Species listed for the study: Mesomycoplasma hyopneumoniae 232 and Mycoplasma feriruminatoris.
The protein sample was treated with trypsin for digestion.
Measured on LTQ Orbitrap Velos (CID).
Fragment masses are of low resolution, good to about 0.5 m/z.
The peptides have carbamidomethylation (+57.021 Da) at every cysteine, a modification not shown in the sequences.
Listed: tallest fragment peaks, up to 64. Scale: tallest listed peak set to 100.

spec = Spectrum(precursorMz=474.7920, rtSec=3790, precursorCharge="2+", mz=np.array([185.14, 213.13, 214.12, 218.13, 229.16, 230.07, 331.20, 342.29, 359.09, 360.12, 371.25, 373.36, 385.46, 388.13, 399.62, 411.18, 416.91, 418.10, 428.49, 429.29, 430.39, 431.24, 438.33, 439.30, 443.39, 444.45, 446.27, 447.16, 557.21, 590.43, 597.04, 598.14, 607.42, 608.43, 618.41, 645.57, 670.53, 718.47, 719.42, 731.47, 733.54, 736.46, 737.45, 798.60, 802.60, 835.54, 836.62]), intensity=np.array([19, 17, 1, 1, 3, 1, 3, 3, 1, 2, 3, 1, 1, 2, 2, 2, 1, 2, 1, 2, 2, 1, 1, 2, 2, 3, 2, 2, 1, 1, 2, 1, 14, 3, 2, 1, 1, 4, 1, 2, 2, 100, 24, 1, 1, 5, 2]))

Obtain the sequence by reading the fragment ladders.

Converting the precursor at m/z 474.7920 (2+) to neutral mass gives 947.569 Da.

The y-ion series, read from the C-terminus, with a start of 19.018 (water plus a proton):
y(n) 331.20: +312.18 = maybe R + R
y(n) 444.45: +113.25 = L/I
y(n) 607.42: +162.97 = Y
y(n) 736.46: +129.04 = E
y(n) 835.54: +99.08 = V
Between the last y ion and the whole peptide (MH+): 113.04 = L/I

b ladder as read from the N-terminus, with a proton (1.007) as the base:
b2 213.13: +212.12 = perhaps D + P, or L/I + V (order unknown)
b3 342.29: +129.16 = E
b5 618.41: +276.12 = perhaps E + F, or E + M(+15.99), or L/I + Y (order unknown)
b6 731.47: +113.06 = L/I
Mass difference, last b ion to MH+ minus H2O: 199.10 = perhaps A + K/Q (order unknown)

Reading, N- to C-terminus: LVEYLL[gap 199.10] (unresolved stretches are given as masses). Any L could be I.

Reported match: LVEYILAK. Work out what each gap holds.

199.10 Da is AK, whose residues add up to 199.132.
The peptide's calculated mass is 947.569 Da.

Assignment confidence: 99%
Peak labels:
185.14	a2
213.13	b2
331.20	y3
342.29	b3
444.45	y4
607.42	y5
608.43	y5 isotope
618.41	b5
718.47	y6-H2O
731.47	b6
736.46	y6
737.45	y6 isotope
835.54	y7
836.62	y7 isotope